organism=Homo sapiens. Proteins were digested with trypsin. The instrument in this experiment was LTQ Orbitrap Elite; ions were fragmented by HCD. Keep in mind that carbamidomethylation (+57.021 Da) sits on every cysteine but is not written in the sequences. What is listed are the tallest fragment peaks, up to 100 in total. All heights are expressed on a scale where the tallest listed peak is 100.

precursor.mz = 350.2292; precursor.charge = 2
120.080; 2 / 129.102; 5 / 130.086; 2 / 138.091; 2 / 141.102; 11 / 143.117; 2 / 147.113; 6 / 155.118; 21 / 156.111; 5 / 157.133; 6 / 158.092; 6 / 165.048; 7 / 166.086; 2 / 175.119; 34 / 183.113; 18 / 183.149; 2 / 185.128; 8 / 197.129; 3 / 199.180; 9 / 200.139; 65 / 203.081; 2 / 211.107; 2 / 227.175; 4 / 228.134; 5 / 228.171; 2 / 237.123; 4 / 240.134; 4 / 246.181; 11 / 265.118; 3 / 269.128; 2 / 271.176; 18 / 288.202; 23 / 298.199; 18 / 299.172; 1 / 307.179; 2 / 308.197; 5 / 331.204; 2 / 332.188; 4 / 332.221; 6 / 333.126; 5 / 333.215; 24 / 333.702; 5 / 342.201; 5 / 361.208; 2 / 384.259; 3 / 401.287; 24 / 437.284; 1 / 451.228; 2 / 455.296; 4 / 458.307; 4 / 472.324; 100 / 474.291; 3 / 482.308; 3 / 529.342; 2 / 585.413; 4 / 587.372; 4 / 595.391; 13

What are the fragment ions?
y1 at 175.12, y2 at 288.20, y3 at 401.29, y4 at 472.32, y5 at 529.34, b3 at 228.13, b4 at 299.17, y1-NH3 at 158.09, y2-NH3 at 271.18, y3-NH3 at 384.26, y4-NH3 at 455.30, a2 at 143.12, a3 at 200.14, internal AL-CO at 157.13, internal AL at 185.13, internal LL-CO at 199.18, internal LL at 227.18

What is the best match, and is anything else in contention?
VAGALLR
Chance of being right: 95%